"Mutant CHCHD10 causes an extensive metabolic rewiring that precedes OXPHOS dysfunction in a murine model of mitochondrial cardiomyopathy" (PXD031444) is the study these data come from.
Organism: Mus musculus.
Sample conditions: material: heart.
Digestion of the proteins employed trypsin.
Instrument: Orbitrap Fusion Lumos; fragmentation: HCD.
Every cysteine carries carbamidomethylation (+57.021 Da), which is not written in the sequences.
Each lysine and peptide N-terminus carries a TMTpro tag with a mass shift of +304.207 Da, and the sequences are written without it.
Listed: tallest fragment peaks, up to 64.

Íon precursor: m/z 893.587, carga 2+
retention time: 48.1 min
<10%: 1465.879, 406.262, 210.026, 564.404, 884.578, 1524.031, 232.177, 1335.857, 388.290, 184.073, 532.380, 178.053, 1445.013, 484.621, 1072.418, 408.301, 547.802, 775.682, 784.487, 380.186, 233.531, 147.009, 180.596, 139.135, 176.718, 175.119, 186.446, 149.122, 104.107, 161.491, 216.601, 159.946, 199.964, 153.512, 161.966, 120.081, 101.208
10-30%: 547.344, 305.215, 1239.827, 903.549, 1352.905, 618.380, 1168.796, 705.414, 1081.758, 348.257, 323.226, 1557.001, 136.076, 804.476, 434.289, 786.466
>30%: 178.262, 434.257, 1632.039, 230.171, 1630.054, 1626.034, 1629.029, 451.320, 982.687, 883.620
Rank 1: EIASVVKK (almost certain)
PTMs: only the fixed ones
Chemical formula: C63[13C]21H147N13[15N]6O21
Theoretical neutral mass: 1785.1546 Da
Bond coverage: 7 of 7
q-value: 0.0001
Protein: Aspartate aminotransferase, mitochondrial (Got2, P05202)
Neutral mass: 1785.159 Da
Fragment annotation:
451.32  y1
883.62  y2
982.69  y3
1081.76  y4
1168.80  y5
1239.83  y6
1352.91  y7
434.26  b1
547.34  b2
618.38  b3
705.41  b4
804.48  b5
903.55  b6
1335.86  b7
434.29  y1-NH3
786.47  b5-H2O
406.26  a1
884.58  precursor-H2O(2+)
305.22  whole tag